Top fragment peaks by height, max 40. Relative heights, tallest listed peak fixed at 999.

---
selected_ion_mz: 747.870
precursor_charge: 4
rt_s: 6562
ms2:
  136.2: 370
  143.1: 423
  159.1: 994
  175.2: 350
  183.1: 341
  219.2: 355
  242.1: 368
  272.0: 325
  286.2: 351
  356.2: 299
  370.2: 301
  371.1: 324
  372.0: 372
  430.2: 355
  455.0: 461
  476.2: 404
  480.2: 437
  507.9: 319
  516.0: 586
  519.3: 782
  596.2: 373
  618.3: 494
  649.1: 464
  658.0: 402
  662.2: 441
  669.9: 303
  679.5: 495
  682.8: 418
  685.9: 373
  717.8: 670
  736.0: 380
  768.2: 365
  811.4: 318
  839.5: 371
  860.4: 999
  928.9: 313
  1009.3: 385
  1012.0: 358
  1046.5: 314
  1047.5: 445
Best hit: VFDNLDALAAAAGTELGPTDWLEVTQDR, about even
Peaks accounted for: 860.4 is y7 | 159.1 is imm W | 519.3 is y4 | 618.3 is y5 | 476.2 is b4 | 219.2 is a2 | 175.2 is y1 | 1046.5 is y8

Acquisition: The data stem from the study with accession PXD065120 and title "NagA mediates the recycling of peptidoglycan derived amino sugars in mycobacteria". The biological material was derived from Mycolicibacterium smegmatis. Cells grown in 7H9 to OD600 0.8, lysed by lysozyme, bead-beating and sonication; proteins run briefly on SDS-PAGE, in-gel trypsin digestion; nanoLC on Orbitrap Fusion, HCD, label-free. Experimental condition: material: whole cells; medium: Middlebrook 7H9; time: mid-exponential phase (OD600 0.8); genotype: nagA deletion mutant. The sample was digested using trypsin. These spectra were measured on Orbitrap Fusion. MS2 resolution: low (0.5 m/z tolerance).